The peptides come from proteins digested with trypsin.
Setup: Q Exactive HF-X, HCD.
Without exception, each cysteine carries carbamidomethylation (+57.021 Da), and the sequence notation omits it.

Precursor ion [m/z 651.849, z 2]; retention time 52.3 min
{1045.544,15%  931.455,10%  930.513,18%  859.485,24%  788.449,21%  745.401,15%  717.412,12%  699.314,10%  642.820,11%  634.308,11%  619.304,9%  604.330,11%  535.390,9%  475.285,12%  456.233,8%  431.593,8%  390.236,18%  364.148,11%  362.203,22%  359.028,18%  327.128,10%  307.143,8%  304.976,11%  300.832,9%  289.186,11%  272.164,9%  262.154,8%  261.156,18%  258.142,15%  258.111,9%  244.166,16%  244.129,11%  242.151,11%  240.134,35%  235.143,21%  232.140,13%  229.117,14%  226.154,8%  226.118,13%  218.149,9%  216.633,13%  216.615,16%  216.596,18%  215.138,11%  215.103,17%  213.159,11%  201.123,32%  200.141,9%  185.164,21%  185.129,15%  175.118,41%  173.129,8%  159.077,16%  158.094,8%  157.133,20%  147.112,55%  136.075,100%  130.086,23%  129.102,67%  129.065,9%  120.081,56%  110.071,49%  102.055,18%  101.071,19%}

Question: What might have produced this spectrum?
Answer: GTVDAAAIELSQK
Conf.: 99%

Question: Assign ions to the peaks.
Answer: 101.071 (imm. Q), 102.055 (imm. E), 129.102 (y1-H2O), 130.086 (y1-NH3), 147.112 (y1), 159.077 (b2), 240.134 (b3-H2O), 258.142 (b3), 362.203 (y3), 475.285 (y4), 604.330 (y5), 717.412 (y6), 788.449 (y7), 859.485 (y8), 930.513 (y9), 1045.544 (y10)

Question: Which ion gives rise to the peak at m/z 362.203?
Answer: The ion at m/z 362.203 is y3, corresponding to the last 3 residues (SQK), charge 1+.

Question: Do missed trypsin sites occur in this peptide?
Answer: Zero.

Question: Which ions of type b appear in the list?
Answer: b2 and b3.